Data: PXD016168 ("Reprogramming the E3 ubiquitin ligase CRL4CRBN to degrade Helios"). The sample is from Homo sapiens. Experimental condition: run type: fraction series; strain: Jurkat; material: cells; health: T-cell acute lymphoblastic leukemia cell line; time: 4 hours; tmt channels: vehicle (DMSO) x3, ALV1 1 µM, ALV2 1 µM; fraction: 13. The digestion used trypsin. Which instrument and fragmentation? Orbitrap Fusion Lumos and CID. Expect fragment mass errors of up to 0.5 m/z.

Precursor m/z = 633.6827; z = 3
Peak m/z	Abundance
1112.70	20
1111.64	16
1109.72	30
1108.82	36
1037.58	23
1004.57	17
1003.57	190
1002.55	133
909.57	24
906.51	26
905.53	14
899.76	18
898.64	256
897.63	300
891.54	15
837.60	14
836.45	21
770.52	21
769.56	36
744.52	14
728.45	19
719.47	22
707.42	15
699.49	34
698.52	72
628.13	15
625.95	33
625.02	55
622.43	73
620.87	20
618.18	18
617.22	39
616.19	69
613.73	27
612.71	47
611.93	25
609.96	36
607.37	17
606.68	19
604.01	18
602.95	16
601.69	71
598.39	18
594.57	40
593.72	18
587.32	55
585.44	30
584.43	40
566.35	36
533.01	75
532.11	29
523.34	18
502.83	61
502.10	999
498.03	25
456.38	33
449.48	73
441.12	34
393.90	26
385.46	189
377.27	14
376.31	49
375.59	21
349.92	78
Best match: (tmt)-LLQNAQPPM(ox)VTNTAR (prob. 0.90)
Modifications: a TMT 6/10/11-plex tag on the N-terminus and oxidation on M9
Chemical formula: C78[13C]4H140N23[15N]O25S
Theoretical neutral mass: 1898.0247 Da
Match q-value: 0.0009
Species: Homo sapiens
Peak identities:
385.46 → b5^2+
456.38 → b2
498.03 → b7^2+
502.10 → y9^2+
584.43 → b3
698.52 → b4
699.49 → b4 isotope
769.56 → b5
770.52 → b5 isotope
897.63 → b6
905.53 → y8
1002.55 → y9